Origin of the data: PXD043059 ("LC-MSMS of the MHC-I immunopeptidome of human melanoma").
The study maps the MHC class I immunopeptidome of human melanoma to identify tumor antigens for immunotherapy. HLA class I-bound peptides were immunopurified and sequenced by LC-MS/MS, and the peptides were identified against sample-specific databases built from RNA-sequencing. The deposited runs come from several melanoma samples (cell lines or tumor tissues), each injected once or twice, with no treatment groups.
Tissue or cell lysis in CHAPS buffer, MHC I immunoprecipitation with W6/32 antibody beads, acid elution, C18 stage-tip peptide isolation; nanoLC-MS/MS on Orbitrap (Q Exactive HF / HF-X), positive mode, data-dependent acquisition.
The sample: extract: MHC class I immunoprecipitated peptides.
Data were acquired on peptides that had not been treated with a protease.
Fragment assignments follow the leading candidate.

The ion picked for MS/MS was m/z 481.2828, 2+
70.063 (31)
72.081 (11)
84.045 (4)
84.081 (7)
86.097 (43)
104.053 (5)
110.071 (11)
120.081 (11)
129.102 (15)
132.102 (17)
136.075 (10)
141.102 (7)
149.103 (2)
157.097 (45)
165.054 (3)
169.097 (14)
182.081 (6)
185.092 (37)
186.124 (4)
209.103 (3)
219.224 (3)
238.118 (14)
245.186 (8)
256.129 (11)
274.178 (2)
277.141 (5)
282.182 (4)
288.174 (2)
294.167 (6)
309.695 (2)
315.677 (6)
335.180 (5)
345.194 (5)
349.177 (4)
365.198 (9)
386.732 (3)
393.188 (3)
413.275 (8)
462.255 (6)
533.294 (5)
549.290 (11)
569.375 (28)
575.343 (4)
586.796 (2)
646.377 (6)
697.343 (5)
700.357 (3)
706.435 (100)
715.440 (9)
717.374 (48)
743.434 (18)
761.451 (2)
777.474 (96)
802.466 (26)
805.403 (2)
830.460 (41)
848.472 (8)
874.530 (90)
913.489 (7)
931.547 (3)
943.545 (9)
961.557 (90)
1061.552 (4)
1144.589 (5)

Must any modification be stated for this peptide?
No, nothing to report.

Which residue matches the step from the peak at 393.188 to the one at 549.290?
The spacing of 156.102 matches arginine (R), whose residue mass is 156.101.

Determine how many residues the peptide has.
The peptide is 9 residues long.

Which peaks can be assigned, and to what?
132.102 → y1
245.186 → y2
413.275 → y4
569.375 → y5
706.435 → y6
777.474 → y7
874.530 → y8
185.092 → b2
256.129 → b3
393.188 → b4
549.290 → b5
717.374 → b7
830.460 → b8
238.118 → b3-18
700.357 → b7-17
157.097 → a2
802.466 → a8
961.557 → prec
141.102 → int PA-28
169.097 → int PA
209.103 → int AH
282.182 → int PAL
294.167 → int HR
462.255 → int PAHR
70.063 → imm. P
86.097 → imm. L/I
110.071 → imm. H

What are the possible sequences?
SPAHRPALL (prob. 0.99)

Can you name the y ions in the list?
y1, y2, y4, y5, y6, y7 and y8.